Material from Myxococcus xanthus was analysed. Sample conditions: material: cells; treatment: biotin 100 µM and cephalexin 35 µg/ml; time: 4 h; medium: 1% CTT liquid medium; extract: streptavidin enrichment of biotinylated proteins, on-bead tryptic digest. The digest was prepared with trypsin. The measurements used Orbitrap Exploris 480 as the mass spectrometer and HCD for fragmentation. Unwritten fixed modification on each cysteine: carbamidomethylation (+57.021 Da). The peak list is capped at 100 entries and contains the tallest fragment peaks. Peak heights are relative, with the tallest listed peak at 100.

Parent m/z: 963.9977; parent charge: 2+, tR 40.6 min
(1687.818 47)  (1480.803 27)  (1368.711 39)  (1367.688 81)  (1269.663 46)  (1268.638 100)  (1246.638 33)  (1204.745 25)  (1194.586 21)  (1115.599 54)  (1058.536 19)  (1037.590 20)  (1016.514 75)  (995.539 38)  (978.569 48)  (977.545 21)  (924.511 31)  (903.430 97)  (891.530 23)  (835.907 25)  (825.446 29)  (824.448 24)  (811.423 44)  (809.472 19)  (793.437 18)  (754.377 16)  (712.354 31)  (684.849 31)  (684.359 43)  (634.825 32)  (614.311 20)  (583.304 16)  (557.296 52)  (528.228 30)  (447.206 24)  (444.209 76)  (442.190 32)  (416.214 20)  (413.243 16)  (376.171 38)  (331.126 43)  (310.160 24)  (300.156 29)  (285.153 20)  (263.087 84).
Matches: {"SGGEIIGPLSEVEVLAIDE": "99%"}
Mods: none
Elemental formula: C84H139N19O32
Precursor error: -1.3 ppm
Explained intensity: 41%
Measured neutral mass: 1925.981 Da
Stretches of unproven order: S1-E4, P8-L9, E11-E13, D18-E19
What each peak is: 263.087 = y2 +DE | 376.171 = y3 +I | 447.206 = y4 +A | 1016.514 = y9 | 331.126 = b4 | 444.209 = b5 +I | 557.296 = b6 +I | 614.311 = b7 +G | 824.448 = b9 +PL | 1268.638 = b13 | 1367.688 = b14 +V | 1480.803 = b15 +L | 416.214 = a5 | 300.156 = internal-GEI